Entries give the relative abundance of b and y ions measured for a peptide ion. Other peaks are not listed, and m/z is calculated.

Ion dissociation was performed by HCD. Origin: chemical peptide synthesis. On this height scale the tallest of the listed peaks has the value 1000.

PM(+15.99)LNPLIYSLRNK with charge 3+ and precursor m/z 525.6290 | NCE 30
- [147.113,596] (y1)
- [245.095,123] (b2)
- [261.156,110] (y2)
- [358.180,83] (b3)
- [390.722,135] (y6++)
- [472.222,1000] (b4)
- [530.341,145] (y4)
- [552.332,148] (y9++)
- [569.275,148] (b5)
- [617.373,428] (y5)
- [657.866,219] (b11++)
- [665.896,122] (y11++)
- [682.359,552] (b6)
- [739.413,115] (y12++)
- [780.436,874] (y6)
- [795.443,153] (b7)
- [893.520,450] (y7)

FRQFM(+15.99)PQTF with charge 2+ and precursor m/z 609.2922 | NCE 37
- [166.086,270] (y1)
- [267.134,202] (y2)
- [290.156,33] (b4++)
- [304.177,123] (b2)
- [363.673,109] (b5++)
- [395.193,7] (y3)
- [412.200,6] (b6++)
- [432.235,139] (b3)
- [476.229,19] (b7++)
- [492.245,73] (y4)
- [579.304,531] (b4)
- [726.339,1000] (b5)
- [823.392,10] (b6)
- [951.451,100] (b7)
- [1052.498,12] (b8)

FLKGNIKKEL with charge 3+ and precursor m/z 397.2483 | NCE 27
- [132.102,49] (y1)
- [259.171,13] (y4++)
- [261.160,59] (b2)
- [315.713,19] (y5++)
- [372.734,9] (y6++)
- [389.239,76] (y3)
- [401.245,111] (y7++)
- [401.253,111] (b7++)
- [446.276,9] (b4)
- [465.293,1000] (y8++)
- [465.300,1000] (b8++)
- [517.334,105] (y4)
- [521.835,573] (y9++)
- [529.821,88] (b9++)
- [560.319,60] (b5)
- [630.419,11] (y5)
- [673.403,31] (b6)
- [744.461,15] (y6)
- [801.483,166] (y7)
- [801.498,166] (b7)
- [929.578,17] (y8)
- [929.593,17] (b8)